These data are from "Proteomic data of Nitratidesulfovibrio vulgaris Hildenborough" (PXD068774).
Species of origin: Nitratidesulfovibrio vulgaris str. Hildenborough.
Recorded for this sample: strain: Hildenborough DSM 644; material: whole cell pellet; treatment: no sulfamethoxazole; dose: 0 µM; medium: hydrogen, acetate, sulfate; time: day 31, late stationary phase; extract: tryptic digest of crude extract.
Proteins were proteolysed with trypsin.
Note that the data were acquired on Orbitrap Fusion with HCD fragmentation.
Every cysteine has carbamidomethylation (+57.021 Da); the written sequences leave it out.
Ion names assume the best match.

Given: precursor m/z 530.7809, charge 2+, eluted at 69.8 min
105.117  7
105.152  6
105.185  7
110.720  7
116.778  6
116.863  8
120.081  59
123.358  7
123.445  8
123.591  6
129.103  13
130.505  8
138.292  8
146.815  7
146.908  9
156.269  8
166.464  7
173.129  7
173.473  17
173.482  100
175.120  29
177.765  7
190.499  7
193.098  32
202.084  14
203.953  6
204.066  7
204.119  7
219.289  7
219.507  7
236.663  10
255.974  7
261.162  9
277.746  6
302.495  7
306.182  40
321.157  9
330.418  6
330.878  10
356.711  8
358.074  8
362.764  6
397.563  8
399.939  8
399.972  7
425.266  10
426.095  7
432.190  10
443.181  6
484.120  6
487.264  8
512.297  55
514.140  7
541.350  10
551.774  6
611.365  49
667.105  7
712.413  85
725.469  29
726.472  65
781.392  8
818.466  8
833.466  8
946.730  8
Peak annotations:
ion	m/z
y1	175.120
y3	425.266
y4	512.297
y5	611.365
y5++	306.182
y6	712.413
y6++	356.711
y9++	487.264
b3	202.084
b5-H2O	432.190
immonium F	120.081
Candidate peptides:
#1 SGGFTVSHLR | 99%
Molecular formula: C46H73N15O14; Calculated mass: 1059.5461 Da; Precursor error: +1.0 ppm; Share of listed intensity explained: 38%; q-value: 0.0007; From protein: Pyruvate:ferredoxin oxidoreductase (poR, Q726T1)